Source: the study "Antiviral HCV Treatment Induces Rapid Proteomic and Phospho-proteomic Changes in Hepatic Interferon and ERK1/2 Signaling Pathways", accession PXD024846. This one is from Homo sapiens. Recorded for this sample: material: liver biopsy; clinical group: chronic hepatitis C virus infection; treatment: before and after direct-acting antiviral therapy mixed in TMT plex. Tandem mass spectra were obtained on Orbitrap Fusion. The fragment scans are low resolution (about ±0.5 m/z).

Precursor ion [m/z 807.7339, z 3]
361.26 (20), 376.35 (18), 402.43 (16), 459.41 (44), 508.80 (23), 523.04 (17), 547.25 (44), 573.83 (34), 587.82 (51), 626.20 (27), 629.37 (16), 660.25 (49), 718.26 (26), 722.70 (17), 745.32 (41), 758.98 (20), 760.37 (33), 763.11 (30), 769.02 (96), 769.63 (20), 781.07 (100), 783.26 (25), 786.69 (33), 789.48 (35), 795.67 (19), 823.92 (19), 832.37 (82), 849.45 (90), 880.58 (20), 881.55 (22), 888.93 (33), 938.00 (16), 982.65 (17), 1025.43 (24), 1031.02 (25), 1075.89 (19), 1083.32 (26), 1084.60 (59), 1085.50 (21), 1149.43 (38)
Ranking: {"[TMT6plex]-K[TMT6plex]FS[Phospho]NQETC[Carbamidomethyl]VEIGESVR": 0.98}
Bond coverage: 5 of 15
Protein: Ribose-phosphate pyrophosphokinase 1 (PRPS1, P60891)
Taxon: Homo sapiens
Precursor neutral mass: 2420.180 Da
Stretches of unproven order: K1-E6, T7-V9, G12-E13, S14-R16
Identified fragments: 361.26 y3, 402.43 b3-98^2, 459.41 b4-98^2, 547.25 y5, 587.82 b6-98^2, 660.25 y6, 718.26 b8-98^2, 789.48 y7, 795.67 y14-98^2, 832.37 b10-98^2, 881.55 b10^2, 888.93 b11-98^2, 938.00 b11^2, 1025.43 b14-98^2, 1031.02 b13^2, 1149.43 y10